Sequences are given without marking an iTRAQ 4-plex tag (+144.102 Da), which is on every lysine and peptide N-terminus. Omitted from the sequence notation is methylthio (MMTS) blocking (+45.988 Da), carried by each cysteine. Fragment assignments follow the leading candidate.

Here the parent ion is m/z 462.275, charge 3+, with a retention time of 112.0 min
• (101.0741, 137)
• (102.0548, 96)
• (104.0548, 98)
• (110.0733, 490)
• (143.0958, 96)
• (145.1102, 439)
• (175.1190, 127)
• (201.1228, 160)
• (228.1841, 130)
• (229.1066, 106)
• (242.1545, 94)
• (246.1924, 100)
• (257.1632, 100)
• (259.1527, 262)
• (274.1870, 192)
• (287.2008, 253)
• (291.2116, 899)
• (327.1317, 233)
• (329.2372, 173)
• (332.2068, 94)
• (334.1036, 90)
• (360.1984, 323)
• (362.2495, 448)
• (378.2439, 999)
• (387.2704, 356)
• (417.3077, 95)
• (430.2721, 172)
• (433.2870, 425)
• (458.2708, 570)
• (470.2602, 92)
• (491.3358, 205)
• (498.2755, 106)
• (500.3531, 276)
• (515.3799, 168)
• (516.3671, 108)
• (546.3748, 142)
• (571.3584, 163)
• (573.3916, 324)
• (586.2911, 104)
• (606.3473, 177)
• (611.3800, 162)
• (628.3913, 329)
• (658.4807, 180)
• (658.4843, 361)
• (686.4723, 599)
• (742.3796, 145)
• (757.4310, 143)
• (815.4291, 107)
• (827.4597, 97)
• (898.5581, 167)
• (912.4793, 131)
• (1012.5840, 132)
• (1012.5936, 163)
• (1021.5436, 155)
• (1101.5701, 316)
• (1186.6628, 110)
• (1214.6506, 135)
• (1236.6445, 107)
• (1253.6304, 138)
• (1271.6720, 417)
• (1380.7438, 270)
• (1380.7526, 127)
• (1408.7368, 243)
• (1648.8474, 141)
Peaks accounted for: imm E 102.0548, intact tag 145.1102, y1 175.1190, y2-NH3 257.1632, y2 274.1870, y3 387.2704, a3 430.2721, b3 458.2708, y4 500.3531, b4 571.3584, y5-NH3 611.3800, b6 757.4310
Peptide matches: {"IAELGEQLIVR": 0.99}
PTMs: only the fixed ones
Molecular formula: C59[13C]3H109N16[15N]O18
Monoisotopic mass: 1383.8207 Da
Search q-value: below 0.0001
Source protein: Sulfate adenylyltransferase subunit 2 (DN052_11850, A0A2W1K3A6)
Location: 89-99
Measured neutral mass: 1383.803 Da
Stretches of unproven order: I1-E3, G5-E6

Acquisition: Organism(s): Acidithiobacillus ferrooxidans ATCC 53993. Experimental condition: strain: ATCC 53993; material: cells; itraq mix: control (114), adapted to 100 mM CdSO4 (115), 60 min shock in 75 mM CdSO4 (116). The digestion used trypsin. The measurements were made on TripleTOF 5600.